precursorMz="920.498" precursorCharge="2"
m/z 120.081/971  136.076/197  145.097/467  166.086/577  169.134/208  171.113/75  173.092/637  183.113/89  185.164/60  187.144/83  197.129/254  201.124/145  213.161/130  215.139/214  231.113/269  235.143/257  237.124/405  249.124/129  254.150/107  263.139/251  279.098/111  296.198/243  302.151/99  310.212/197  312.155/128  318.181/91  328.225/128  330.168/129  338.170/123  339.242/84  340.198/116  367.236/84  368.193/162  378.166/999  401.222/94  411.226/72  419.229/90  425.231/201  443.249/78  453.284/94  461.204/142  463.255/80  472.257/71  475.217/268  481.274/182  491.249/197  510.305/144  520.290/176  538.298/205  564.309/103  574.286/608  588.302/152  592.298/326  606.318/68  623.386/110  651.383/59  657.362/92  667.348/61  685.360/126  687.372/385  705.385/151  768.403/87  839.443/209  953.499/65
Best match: VYDITIIGGGPVGLFTAF (confidence 90%)
Calculated monoisotopic mass: 1838.9818 Da
Share of listed intensity explained: 70%
Organism: Bacillus subtilis
Measured neutral mass: 1838.981 Da
Residues the ladder does not order: V1-Y2, I7-F15
Peak assignments:
166.086 → y1
237.124 → y2
338.170 → y3
263.139 → b2
378.166 → b3
491.249 → b4
592.298 → b5
705.385 → b6
574.286 → b5-H2O
687.372 → b6-H2O
235.143 → a2
463.255 → a4
145.097 → internal TA-CO
169.134 → internal PV-CO
171.113 → internal IG
173.092 → internal TA
187.144 → internal IT-CO
197.129 → internal PV
215.139 → internal IT
231.113 → internal FT-H2O
249.124 → internal FT
254.150 → internal GPV
279.098 → internal YD
310.212 → internal ITI-H2O
312.155 → internal DIT-H2O
318.181 → internal GLF
328.225 → internal ITI
330.168 → internal DIT
367.236 → internal PVGL
419.229 → internal GLFT
443.249 → internal DITI
120.081 → immonium F
136.076 → immonium Y

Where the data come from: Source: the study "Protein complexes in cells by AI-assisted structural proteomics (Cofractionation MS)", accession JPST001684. The biological material was derived from Bacillus subtilis subsp. subtilis str. 168. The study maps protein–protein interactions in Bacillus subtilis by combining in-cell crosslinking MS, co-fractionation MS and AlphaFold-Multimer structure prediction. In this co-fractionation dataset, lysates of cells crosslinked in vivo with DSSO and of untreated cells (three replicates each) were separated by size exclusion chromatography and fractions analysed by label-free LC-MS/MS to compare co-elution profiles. Cleavage enzyme: trypsin. Mass spectrometer used: Q Exactive.